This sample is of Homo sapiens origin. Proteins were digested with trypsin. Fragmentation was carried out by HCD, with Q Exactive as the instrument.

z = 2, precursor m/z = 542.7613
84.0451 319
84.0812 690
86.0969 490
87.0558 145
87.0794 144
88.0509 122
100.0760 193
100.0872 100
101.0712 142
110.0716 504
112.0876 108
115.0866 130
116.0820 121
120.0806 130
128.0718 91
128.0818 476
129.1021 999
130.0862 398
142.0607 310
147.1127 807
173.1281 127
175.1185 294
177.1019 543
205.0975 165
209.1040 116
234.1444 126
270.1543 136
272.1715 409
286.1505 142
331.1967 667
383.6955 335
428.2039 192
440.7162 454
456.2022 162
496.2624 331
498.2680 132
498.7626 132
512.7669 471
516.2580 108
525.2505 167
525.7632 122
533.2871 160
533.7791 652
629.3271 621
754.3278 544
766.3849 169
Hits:
1) GFNHSPNPSK	confident, 99%
Elemental formula: C47H69N15O15
Monoisotopic mass: 1083.5098 Da
Matched intensity: 55%
Bond coverage: 6 of 9
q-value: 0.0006
Residues the ladder does not order: G1-F2, S5-N7
Fragment ions: [(84.0812, "Imm-K-NH3"), (87.0558, "Imm-N"), (110.0716, "Imm-H"), (120.0806, "Imm-F"), (129.1021, "y1-H2O"), (130.0862, "y1-NH3"), (147.1127, "y1"), (177.1019, "a2"), (205.0975, "b2"), (234.1444, "y2"), (331.1967, "y3"), (383.6955, "y7^2+"), (428.2039, "a4"), (440.7162, "y8^2+"), (456.2022, "b4"), (629.3271, "y6"), (754.3278, "b7"), (766.3849, "y7")]